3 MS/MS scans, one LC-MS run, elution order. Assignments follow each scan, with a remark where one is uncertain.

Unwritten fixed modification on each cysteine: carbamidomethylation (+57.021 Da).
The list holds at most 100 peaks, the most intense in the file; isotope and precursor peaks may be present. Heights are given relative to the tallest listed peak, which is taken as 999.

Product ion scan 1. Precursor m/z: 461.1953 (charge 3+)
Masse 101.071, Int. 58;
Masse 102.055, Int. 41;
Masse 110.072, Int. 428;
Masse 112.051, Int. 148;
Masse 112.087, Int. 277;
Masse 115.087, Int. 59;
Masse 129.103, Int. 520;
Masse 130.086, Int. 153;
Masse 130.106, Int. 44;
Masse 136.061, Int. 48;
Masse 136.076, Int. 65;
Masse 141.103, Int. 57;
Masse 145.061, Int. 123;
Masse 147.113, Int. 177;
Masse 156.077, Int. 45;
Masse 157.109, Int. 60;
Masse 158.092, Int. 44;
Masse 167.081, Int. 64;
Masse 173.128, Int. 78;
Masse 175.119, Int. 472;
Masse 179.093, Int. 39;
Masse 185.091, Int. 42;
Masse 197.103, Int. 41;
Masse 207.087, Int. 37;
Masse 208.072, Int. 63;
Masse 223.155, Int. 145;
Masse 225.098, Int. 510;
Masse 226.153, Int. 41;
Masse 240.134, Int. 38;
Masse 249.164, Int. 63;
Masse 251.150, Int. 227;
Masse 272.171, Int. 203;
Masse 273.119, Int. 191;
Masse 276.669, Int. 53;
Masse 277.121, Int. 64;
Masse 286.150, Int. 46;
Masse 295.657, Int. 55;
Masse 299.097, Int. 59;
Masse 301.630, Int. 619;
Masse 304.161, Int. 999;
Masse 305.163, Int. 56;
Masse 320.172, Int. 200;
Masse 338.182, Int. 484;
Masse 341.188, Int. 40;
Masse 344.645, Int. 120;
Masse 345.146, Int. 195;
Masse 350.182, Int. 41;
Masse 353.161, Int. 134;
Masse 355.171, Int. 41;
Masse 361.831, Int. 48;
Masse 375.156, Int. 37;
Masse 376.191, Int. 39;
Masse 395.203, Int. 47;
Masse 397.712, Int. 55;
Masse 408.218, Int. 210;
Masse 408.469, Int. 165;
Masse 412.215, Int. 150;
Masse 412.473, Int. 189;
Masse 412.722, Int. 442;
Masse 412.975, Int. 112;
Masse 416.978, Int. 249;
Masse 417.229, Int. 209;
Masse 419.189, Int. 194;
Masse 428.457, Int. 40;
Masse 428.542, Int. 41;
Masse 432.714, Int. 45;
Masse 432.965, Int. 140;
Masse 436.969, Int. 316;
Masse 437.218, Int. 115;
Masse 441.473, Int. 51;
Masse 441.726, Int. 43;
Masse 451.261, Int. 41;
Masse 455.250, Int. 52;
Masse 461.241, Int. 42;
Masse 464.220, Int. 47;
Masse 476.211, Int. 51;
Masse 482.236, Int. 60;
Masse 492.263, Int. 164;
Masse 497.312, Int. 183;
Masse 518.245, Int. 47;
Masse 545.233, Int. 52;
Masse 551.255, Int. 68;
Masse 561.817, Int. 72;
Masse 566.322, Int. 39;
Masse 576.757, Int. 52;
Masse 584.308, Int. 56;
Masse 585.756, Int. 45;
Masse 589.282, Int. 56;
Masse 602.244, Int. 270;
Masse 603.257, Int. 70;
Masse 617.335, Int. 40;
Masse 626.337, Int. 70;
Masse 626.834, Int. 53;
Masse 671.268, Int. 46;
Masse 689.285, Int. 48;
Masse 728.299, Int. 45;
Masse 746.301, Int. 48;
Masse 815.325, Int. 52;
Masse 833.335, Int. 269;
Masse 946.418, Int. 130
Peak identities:
102.055	imm(E)
110.072	imm(H)
112.087	imm(R-17)
157.109	y1-18
158.092	y1-17
173.128	a2
175.119	y1
273.119	y5-98^2
286.150	y2-18
301.630	y6-98^2
304.161	y2
305.163	y2 13C
320.172	b3-18
338.182	b3
345.146	y7-98^2
395.203	internal-HLSG
419.189	y3
428.542	parent-98^3
476.211	y4
545.233	y5-98
585.756	y12-98^2
689.285	y7-98
746.301	y8-98
833.335	y9-98
946.418	y10-98
ID: ISHLSGSGS[Phospho]GDER (confidence 0.99)
Modifications: phosphorylation on S9 | Chemical formula: C51H85N18O25P | Protein match: RNA-binding protein 15 (RBM15, Q96T37) | Position in protein: 204-216 | Protein's organism: Homo sapiens

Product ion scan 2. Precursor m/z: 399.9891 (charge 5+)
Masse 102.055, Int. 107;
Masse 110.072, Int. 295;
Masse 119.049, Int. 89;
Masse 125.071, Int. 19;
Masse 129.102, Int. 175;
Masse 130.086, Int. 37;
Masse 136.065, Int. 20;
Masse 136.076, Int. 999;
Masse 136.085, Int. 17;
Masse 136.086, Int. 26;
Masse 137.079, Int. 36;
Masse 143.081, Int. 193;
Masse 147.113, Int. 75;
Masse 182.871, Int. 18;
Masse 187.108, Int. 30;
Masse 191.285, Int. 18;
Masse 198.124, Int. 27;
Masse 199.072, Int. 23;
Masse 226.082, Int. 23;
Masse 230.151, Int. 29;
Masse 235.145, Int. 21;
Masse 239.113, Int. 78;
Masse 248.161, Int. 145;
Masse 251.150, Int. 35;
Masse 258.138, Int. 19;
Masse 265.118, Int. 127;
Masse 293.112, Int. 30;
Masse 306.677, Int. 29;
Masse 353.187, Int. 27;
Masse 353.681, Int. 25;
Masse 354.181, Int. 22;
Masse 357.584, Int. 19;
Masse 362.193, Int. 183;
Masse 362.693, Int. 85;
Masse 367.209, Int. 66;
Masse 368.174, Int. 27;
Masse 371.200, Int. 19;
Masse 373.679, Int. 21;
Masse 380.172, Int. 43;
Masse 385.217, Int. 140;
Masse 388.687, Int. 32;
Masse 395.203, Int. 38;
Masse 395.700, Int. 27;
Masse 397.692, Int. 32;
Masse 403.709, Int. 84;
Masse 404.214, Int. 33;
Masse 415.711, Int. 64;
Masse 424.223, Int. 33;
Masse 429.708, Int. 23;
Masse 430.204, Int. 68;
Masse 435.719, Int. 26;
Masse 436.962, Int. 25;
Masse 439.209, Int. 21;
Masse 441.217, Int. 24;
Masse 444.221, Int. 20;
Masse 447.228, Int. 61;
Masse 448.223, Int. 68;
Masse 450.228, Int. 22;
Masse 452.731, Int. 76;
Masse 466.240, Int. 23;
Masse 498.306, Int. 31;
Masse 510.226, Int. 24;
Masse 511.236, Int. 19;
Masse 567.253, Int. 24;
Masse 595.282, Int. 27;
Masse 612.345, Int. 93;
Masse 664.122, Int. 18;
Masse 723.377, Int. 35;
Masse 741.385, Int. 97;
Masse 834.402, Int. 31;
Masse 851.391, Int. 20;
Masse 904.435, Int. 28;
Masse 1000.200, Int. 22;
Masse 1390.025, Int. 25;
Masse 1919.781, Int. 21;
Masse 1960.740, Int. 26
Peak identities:
102.055	imm(E)
110.072	imm(H)
129.102	y1-18
130.086	y1-17
136.076	imm(Y)
137.079	imm(Y) 13C
147.113	y1
230.151	y2-18
239.113	internal-HT
248.161	y2
251.150	internal-LH
265.118	internal-YE-28
293.112	internal-YE
306.677	y5^2
362.193	y6-18^2
362.693	y6-18^2 13C
367.209	y3-18
371.200	y6^2
385.217	y3
395.203	internal-HKE
444.221	y7-17^2
448.223	b8-98^2
452.731	y7^2
466.240	internal-NLHT
498.306	y4
612.345	y5
723.377	y6-18
741.385	y6
904.435	y7
ID: TSS[Phospho]KHKEDVYENLHTK (confidence 0.65) or TS[Phospho]SKHKEDVYENLHTK (confidence 0.30)
Protein match: Tyrosine-protein phosphatase non-receptor type 6 (PTPN6, P29350) | Position in protein: 555-570 | Protein's organism: Homo sapiens

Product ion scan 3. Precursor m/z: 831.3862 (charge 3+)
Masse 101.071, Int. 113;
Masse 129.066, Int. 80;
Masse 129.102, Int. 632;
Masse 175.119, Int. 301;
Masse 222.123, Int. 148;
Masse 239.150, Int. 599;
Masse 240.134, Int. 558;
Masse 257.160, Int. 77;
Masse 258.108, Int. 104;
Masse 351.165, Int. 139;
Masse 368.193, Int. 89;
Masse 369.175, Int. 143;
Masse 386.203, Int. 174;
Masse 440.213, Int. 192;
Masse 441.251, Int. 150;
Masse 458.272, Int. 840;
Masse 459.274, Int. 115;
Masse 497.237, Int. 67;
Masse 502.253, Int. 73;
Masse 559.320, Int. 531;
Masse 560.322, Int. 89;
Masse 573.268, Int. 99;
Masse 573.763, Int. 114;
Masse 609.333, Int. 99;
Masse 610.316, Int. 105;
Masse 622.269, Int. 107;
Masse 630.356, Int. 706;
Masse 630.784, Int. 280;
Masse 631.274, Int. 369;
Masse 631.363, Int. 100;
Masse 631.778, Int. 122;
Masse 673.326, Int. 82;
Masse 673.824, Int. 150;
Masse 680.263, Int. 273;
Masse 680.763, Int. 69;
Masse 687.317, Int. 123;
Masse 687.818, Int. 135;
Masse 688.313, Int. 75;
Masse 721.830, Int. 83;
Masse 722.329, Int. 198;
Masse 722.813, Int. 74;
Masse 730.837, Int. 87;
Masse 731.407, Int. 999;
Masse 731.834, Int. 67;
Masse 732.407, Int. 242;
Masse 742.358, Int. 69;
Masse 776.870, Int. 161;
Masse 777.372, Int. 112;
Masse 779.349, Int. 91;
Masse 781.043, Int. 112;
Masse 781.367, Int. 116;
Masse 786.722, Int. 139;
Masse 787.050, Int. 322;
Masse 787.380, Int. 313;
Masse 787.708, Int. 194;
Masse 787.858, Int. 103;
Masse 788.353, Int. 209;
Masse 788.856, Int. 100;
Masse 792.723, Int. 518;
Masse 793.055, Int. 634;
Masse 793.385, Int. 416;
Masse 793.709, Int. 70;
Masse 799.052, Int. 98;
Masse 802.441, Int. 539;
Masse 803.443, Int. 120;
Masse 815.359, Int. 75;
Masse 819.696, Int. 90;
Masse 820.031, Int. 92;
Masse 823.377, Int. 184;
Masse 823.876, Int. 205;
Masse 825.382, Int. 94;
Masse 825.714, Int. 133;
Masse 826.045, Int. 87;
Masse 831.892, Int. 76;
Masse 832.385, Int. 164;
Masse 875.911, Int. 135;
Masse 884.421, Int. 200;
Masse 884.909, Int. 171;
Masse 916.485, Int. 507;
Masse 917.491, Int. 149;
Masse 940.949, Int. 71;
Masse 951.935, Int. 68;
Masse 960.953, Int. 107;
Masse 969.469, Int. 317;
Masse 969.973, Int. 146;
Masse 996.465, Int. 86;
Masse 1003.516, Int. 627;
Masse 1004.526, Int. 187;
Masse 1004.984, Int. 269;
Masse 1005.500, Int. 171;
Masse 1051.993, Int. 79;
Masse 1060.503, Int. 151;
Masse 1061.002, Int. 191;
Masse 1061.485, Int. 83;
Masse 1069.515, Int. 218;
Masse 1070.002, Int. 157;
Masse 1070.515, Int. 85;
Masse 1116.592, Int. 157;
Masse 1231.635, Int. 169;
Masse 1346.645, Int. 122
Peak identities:
101.071	a1
129.066	internal-AG
175.119	y1
239.150	b2-18
240.134	b2-17
257.160	b2
258.108	internal-EAG
368.193	b3-18
369.175	b3-17
386.203	b3
440.213	b4-17
441.251	y4-17
458.272	y4
459.274	y4 13C
497.237	b5-17
559.320	y5
560.322	y5 13C
609.333	b6-18
610.316	b6-17
630.356	y6
631.363	y6 13C
673.824	y13^2
680.263	b12-17^2
680.763	b12-17^2 13C
731.407	y7
732.407	y7 13C
742.358	y14^2
776.870	y15-98^2
777.372	y15-98^2 13C
802.441	y8
803.443	y8 13C
825.382	parent-18^3
825.714	parent-18^3 13C
826.045	parent-18^3 13C2
884.421	y17-98^2
916.485	y9
917.491	y9 13C
940.949	y18-98^2
969.469	y19-98^2
969.973	y19-98^2 13C
1003.516	y10
1004.526	y10 13C
1004.984	y20-98^2
1069.515	y21-98^2
1116.592	y11
1231.635	y12
1346.645	y13
ID: QKEAGLSQS[Phospho]HDDLSNATATPSVR (confidence 0.80) or QKEAGLS[Phospho]QSHDDLSNATATPSVR (confidence 0.15)
Protein match: Phospholipid transfer protein C2CD2L (C2CD2L, O14523) | Position in protein: 654-676 | Protein's organism: Homo sapiens

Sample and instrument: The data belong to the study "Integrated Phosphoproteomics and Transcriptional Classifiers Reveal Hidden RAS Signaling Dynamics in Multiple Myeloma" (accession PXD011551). Material from Homo sapiens was analysed. Recorded for this sample: health: multiple myeloma; strain: AMO-1; extract: phosphopeptide enrichment (Fe3+-IMAC). Protein digestion was performed with trypsin. Fragmentation: HCD; instrument: Q Exactive Plus.